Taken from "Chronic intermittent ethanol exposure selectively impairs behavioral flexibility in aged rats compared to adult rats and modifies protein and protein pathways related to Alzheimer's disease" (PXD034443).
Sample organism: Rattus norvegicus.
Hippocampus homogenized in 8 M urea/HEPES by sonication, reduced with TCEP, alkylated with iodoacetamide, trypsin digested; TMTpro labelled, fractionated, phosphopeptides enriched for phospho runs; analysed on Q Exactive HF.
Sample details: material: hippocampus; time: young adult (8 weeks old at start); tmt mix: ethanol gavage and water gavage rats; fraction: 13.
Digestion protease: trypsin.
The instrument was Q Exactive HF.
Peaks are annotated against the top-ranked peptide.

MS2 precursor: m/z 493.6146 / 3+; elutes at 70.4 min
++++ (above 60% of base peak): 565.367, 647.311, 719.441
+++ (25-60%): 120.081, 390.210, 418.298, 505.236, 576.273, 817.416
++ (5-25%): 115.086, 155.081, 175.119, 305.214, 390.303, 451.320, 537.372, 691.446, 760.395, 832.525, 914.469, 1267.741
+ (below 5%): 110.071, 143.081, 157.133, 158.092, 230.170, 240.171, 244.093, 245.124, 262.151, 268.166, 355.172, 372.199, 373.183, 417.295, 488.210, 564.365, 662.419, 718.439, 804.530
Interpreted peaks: 175.119 -> y1 +R; 262.151 -> y2 +S; 390.210 -> y3 +Q; 505.236 -> y4 +D; 576.273 -> y5 +A; 647.311 -> y6 +A; 760.395 -> y7 +L; 817.416 -> y8 +G; 914.469 -> y9 +P; 418.298 -> b1 +[+304.2071]-I; 565.367 -> b2 +F; 662.419 -> b3 +P; 719.441 -> b4 +G; 832.525 -> b5 +L; 158.092 -> y1-NH3; 245.124 -> y2-NH3; 372.199 -> y3-H2O; 373.183 -> y3-NH3; 488.210 -> y4-NH3; 390.303 -> a1; 537.372 -> a2; 691.446 -> a4; 804.530 -> a5; 115.086 -> internal-AA-CO; 143.081 -> internal-AA; 155.081 -> internal-PG; 244.093 -> internal-DQ; 268.166 -> internal-PGL; 120.081 -> F immonium; 305.214 -> intact tag
Leading candidate: [+304.2071]-IFPGLAADQSR
Confidence in the match: almost certain
Molecular formula: C60[13C]7H108N16[15N]2O19
Monoisotopic mass: 1477.8214 Da
Error: +0.4 ppm
Bonds covered: 10 of 10
Order taken from the database: none